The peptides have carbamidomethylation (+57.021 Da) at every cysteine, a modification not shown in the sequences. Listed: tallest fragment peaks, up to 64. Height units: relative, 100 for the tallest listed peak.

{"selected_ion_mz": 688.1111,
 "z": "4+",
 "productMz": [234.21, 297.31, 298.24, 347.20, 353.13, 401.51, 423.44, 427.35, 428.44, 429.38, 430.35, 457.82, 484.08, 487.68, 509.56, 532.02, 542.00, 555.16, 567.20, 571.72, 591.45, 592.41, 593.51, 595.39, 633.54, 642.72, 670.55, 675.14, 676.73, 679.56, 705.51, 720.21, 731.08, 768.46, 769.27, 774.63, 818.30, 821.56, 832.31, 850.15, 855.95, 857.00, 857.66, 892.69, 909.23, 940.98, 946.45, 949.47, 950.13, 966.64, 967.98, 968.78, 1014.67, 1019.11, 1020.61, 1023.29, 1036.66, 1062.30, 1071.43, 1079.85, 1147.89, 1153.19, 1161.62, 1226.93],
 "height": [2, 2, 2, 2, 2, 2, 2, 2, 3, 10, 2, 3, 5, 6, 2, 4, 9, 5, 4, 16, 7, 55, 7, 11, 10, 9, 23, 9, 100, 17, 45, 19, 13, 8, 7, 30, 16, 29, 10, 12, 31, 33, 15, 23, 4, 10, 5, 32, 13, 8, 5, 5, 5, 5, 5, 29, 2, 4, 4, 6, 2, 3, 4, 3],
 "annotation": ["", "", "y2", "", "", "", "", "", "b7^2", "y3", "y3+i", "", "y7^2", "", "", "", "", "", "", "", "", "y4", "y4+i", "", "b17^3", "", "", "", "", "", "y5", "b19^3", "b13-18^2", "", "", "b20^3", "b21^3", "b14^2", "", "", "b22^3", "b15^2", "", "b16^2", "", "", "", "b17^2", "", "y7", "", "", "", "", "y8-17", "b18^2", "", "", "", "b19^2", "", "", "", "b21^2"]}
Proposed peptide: QDK[+8.0142]EPLK[+8.0142]PNPDLSYAANFLYMLR[+10.0083] (50%); else QDK[+8.0142]EPIK[+8.0142]PNPDLSYAANFLYMLR[+10.0083] (50%)
Observed mass: 2748.415 Da

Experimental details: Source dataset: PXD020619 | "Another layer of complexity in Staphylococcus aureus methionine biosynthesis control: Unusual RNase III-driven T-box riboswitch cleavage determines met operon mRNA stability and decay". The biological source of the sample is Staphylococcus aureus subsp. aureus str. Newman. Sample conditions: strain: Newman; material: cells; medium: chemically defined medium without methionine; treatment: methionine addition after methionine deprivation; dose: 10 mM methionine. Digestion of the proteins employed trypsin. Fragment m/z values are accurate only to about 0.5.